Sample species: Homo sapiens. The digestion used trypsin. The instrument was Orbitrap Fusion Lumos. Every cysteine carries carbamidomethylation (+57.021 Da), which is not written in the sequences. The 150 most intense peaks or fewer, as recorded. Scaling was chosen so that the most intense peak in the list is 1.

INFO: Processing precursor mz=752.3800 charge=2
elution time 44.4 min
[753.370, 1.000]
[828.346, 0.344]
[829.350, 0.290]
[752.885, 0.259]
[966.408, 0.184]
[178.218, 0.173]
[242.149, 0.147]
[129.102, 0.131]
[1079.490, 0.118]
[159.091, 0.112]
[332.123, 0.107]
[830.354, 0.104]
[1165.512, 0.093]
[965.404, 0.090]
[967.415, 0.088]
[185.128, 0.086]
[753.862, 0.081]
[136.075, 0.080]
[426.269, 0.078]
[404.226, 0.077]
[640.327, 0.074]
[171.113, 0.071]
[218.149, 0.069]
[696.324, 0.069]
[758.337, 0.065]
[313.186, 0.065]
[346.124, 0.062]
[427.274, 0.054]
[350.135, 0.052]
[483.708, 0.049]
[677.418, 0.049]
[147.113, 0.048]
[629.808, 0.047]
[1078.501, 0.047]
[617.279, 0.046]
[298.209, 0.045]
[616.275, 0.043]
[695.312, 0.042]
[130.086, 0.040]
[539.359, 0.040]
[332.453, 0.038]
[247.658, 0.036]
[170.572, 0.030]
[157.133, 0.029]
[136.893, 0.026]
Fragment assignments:
m/z 346.124: y3+ +PDD
m/z 616.275: y5+ +RN
m/z 828.346: y7+ +PD
m/z 965.404: y8+ +H
m/z 1078.501: y9+ +L
m/z 185.128: b2+ +LA
m/z 298.209: b3+ +L
m/z 426.269: b4+ +Q
m/z 539.359: b5+ +L
m/z 157.133: a2+
m/z 313.186: int(ALQ)
m/z 695.312: int(PDRNPD)
m/z 829.350: y7+ isotope
m/z 830.354: y7+ 2nd isotope
Match: LALQLHPDRNPDD (confident)
Modifications: none
Chemical formula: C64H102N20O22
Theoretical neutral mass: 1502.7478 Da
Error: -1.5 ppm
Cleavages seen: 7 of 12
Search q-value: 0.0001
Protein: DnaJ homolog subfamily B member 11 (DNAJB11, Q9UBS4)
Residues: 48-60
Organism: Homo sapiens
Neutral mass: 1502.745 Da
Residues the ladder does not order: L1-A2, P7-D8, R9-N10, P11-D13